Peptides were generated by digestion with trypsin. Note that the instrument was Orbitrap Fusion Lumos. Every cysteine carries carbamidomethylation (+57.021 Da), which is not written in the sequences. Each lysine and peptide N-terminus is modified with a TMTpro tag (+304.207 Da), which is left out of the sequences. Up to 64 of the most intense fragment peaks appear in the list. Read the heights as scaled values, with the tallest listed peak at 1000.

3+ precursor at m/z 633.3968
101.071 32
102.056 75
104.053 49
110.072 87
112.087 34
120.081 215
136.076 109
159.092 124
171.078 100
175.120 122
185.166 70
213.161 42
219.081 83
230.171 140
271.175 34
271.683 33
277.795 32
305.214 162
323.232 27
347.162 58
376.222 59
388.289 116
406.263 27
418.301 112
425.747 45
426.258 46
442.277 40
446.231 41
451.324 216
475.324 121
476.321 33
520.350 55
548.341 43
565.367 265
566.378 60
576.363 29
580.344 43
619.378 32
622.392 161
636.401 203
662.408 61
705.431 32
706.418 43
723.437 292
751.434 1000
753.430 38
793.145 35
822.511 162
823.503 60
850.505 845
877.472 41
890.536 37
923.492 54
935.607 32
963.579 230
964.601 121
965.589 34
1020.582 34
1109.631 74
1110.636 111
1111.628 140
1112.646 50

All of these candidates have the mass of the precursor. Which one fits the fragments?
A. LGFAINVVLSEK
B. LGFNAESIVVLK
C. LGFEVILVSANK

The answer is C.

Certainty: 99%
Peak assignments:
| m/z | ion |
|---|---|
| 451.324 | y1 |
| 565.367 | y2 |
| 636.401 | y3 |
| 723.437 | y4 |
| 822.511 | y5 |
| 418.301 | b1 |
| 475.324 | b2 |
| 622.392 | b3 |
| 751.434 | b4 |
| 850.505 | b5 |
| 963.579 | b6 |
| 548.341 | y2-NH3 |
| 619.378 | y3-NH3 |
| 705.431 | y4-H2O |
| 706.418 | y4-NH3 |
| 185.166 | int. VI-CO |
| 213.161 | int. VI |
| 102.056 | imm E |
| 120.081 | imm F |
| 305.214 | tag ion |